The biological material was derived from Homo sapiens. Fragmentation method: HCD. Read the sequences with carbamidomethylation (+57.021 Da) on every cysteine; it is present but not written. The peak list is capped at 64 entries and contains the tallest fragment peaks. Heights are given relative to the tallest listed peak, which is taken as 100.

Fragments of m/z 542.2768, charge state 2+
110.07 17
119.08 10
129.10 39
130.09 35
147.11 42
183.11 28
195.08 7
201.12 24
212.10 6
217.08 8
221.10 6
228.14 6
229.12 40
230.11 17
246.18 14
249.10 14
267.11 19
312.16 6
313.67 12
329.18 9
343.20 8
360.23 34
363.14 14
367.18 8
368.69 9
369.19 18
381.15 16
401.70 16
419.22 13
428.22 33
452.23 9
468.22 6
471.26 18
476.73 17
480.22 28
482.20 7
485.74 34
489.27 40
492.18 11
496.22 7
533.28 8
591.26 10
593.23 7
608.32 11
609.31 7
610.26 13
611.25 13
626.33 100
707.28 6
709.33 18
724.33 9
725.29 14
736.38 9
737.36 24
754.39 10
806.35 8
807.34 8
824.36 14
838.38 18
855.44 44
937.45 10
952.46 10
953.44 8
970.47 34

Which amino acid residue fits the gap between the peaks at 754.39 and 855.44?
Gap 101.05: threonine (T), residue mass 101.05.

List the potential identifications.
IN(+0.98)TQHENVK
Assignment confidence: 0.99

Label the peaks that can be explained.
110.07 imm(H)
129.10 y1-H2O
130.09 y1-NH3
147.11 y1
201.12 a2
212.10 internal TQ-H2O
217.08 internal N(+0.98)T
229.12 b2
230.11 internal TQ
246.18 y2
249.10 internal HE-H2O
267.11 internal HE
312.16 b3-H2O
313.67 y5²⁺
343.20 y3-NH3
360.23 y3
363.14 internal HEN-H2O
367.18 internal TQH
368.69 y6-H2O²⁺
369.19 y6-NH3²⁺
381.15 internal HEN
419.22 y7-H2O²⁺
428.22 y7²⁺
471.26 y4-H2O
476.73 y8-H2O²⁺
480.22 internal HENV
482.20 internal N(+0.98)TQH
485.74 y8²⁺
489.27 y4
496.22 internal TQHE
533.28 precursor-H2O²⁺
608.32 y5-H2O
609.31 y5-NH3
626.33 y5
724.33 b6
736.38 y6-H2O
737.36 y6-NH3
754.39 y6
838.38 b7
855.44 y7
937.45 b8
952.46 y8-H2O
953.44 y8-NH3
970.47 y8

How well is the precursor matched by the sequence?
The m/z should be 542.2751 in theory, so the error is +3.1 ppm.

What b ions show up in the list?
b2, b6, b7 and b8.

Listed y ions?
y1, y2, y3, y4, y5, y6, y7 and y8.